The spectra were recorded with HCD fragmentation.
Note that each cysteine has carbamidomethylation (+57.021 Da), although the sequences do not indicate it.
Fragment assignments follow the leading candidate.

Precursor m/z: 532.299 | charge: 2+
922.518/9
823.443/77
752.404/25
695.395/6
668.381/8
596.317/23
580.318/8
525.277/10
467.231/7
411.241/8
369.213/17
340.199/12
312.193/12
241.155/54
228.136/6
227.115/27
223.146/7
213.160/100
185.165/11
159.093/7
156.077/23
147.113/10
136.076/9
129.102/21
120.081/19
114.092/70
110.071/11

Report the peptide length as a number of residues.
11 residues long.

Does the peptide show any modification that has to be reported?
Modified: yes (acetylation on the N-terminus).

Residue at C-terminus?
Histidine, symbol H.

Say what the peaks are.
y1 +H (156.077), y2 +A (227.115), y3 +L (340.199), y4 +A (411.241), y5 +N (525.277), y6 +A (596.317), y7 +V (695.395), y8 +G (752.404), y9 +A (823.443), y10 +V (922.518), b2 +(ac)-VV (241.155), b3 +A (312.193), b4 +G (369.213), b2-H2O (223.146), a1 (114.092), a2 (213.160), int(VAG) (228.136), H immonium (110.071)

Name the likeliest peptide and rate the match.
(ac)-VVAGVANALAH - confident

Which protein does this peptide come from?
Hemoglobin subunit delta (HBD, P02042), residues 134 to 144; number of other genes with the same peptide: 1.